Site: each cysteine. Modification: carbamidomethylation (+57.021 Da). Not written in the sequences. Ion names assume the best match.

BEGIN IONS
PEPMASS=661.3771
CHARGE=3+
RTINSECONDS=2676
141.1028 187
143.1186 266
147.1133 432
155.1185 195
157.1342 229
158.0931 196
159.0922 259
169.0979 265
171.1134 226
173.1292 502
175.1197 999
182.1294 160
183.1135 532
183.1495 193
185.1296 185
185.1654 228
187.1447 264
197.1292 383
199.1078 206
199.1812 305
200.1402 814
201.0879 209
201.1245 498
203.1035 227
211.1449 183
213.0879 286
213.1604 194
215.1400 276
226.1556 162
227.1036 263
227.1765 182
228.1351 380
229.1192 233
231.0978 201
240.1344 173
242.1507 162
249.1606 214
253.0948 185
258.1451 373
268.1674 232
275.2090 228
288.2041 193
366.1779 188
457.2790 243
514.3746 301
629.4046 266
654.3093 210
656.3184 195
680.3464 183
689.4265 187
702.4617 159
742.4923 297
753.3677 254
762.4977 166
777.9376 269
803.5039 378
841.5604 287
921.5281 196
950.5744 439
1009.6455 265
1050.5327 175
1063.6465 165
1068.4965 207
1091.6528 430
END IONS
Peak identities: 147.11 is y1+; 275.21 is y2+; 689.43 is y6+; 777.94 is y14++; 228.14 is b2+; 200.14 is a2+
Assignment: QVVTPPGLQEMISDLVKK (very likely, 90%)
Mass error: +8.9 ppm | Matched intensity: 13% | Source protein: Phosphoacetylglucosamine mutase (PGM3, A0A286XR47) | Protein positions: 470-487 | Order not shown by the fragments: Q1-V2, V3-T4, P5-I12, S13-V16

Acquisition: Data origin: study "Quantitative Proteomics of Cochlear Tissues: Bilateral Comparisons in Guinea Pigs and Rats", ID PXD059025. Organisms in this study: Rattus norvegicus and Cavia porcellus. Conditions of this sample: run type: fraction series; material: cochlea (whole tissue); health: healthy; extract: SDS-PAGE in-gel trypsin digest; fraction: gel slice 4. The digest was prepared with trypsin. Acquisition: HCD on Q Exactive.